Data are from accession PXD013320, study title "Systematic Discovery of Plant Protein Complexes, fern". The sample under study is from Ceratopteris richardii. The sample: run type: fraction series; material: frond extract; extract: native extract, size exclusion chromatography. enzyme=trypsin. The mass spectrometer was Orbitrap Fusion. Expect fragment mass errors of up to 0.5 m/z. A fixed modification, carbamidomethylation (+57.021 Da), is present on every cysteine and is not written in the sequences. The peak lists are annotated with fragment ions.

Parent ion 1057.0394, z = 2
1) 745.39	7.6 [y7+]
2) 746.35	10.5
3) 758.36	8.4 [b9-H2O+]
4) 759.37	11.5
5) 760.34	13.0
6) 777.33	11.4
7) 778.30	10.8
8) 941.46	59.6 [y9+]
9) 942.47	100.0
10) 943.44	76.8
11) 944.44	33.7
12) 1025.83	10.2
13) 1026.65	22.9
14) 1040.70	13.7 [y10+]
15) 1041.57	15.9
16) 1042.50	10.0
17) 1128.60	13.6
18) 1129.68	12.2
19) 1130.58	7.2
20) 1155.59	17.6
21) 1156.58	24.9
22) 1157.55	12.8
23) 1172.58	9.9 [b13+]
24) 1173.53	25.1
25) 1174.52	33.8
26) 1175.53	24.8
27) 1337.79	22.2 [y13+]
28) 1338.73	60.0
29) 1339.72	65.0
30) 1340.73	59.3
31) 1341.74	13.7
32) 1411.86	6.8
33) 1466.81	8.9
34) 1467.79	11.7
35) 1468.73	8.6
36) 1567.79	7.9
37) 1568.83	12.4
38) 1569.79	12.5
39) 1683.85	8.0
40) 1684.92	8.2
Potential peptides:
* GM[Oxidation]GAVDTGAPLSVPVGQNTLGR 60%
Measured neutral mass: 2112.064 Da